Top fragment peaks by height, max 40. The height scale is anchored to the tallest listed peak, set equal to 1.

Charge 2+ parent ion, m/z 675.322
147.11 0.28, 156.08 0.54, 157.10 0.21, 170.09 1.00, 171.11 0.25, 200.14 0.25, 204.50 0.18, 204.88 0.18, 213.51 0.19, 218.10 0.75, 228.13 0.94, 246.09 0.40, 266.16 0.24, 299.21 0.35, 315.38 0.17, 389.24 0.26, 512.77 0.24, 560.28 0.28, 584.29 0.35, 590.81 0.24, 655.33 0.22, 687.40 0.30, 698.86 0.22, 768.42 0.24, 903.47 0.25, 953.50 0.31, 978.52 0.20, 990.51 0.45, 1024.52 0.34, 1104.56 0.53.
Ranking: {"NMNSSENLAELK": "99%"}
Modified residues: none; Calculated mass: 1348.6293 Da; Matched intensity: 31%; Cleavages seen: 6 of 11; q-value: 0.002; Order taken from the database: N1-M2, S5-E6, N7-A9, E10-L11
Assigned peaks: a2 (218.10), y10 (1104.56), y9 (990.51), b2 (246.09), y6 (687.40), y1 (147.11), y3 (389.24), y8 (903.47)

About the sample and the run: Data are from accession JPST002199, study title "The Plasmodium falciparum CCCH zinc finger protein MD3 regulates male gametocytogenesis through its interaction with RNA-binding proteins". Sample details: organism: Plasmodium falciparum. Cleaved with trypsin. Fragmentation was carried out by HCD.